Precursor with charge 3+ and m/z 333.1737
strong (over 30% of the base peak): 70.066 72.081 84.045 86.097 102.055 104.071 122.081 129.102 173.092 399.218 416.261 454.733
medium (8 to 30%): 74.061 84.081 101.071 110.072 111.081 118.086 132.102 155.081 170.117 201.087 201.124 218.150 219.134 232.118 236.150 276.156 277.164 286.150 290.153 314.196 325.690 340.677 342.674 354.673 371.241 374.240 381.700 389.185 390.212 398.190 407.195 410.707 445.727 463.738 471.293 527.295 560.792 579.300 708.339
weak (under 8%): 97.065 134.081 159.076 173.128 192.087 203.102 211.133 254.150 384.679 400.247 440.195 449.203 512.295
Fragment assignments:
m/z 72.081: imm V
m/z 84.045: imm E-H2O
m/z 86.097: imm L/I
m/z 102.055: imm E
m/z 110.072: imm H
m/z 132.102: y1
m/z 173.092: a2
m/z 201.087: b2
m/z 201.124: y2-H2O
m/z 219.134: y2
m/z 390.212: y7-H2O++
m/z 399.218: y7++
m/z 454.733: y8-H2O++
m/z 463.738: y8++
m/z 527.295: b5
Candidate: AEAVRDHSL (very high)
Mods: none | Formula: C41H68N14O15 | Monoisotopic mass: 996.4989 Da | Precursor mass error: +0.4 ppm | Matched intensity: 45% | Backbone bonds with an ion: 5 of 8 | From protein: Apoptotic protease-activating factor 1 (APAF1, O14727) | Taxon: Homo sapiens | Measured neutral mass: 996.499 Da

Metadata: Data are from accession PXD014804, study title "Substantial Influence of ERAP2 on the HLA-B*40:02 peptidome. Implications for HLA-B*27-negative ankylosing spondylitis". This one is from Homo sapiens. Experimental condition: strain: HMy2.C1R transfected with HLA-B*40:02; material: B lymphoblastoid cells; extract: HLA class I-bound peptides (W6/32 immunoaffinity, acid elution). No digest: the peptides were measured without adding a protease. The mass spectrometer used was Q Exactive, with HCD as the fragmentation method.